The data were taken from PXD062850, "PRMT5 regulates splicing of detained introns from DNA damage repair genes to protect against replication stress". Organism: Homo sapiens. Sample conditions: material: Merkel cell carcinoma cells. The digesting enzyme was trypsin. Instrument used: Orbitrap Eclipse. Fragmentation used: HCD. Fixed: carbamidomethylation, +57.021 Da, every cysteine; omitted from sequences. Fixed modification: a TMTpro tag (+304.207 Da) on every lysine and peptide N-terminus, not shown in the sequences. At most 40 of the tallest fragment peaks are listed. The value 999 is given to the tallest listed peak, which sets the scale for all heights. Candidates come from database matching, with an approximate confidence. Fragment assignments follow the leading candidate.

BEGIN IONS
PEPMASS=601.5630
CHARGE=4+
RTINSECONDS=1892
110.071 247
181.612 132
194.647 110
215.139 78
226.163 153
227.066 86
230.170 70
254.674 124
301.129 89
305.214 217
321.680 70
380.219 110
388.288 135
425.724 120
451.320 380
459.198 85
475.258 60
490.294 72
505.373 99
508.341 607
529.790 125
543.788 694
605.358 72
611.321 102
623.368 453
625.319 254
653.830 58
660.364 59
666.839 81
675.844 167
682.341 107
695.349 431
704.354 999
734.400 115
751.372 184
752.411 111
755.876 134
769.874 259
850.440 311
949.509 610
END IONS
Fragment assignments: 451.32: y1 | 226.16: y1++ | 508.34: y2 | 254.67: y2++ | 623.37: y3 | 752.41: y4 | 490.29: b2 | 751.37: b4 | 850.44: b5 | 949.51: b6 | 543.79: b7++ | 625.32: b8++ | 675.84: b9++ | 704.35: b10++ | 769.87: b11++ | 605.36: y3-H2O | 734.40: y4-H2O | 666.84: b9-H2O++ | 695.35: b10-H2O++ | 301.13: int HY | 459.20: int HYTG | 110.07: imm H | 305.21: intact tag
Plausible peptides:
  GQTCVVHYTGMLEDGK - near certain
Modified residues: only the fixed ones
Theoretical neutral mass: 2402.2219 Da
Matched intensity: 80%
Backbone bonds with an ion: 13 of 15
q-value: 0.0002
From protein: Peptidyl-prolyl cis-trans isomerase FKBP1A (FKBP1A, P62942)
Position in protein: 20-35
Species: Homo sapiens
Neutral mass: 2402.223 Da
Order taken from the database: G1-Q2, T3-C4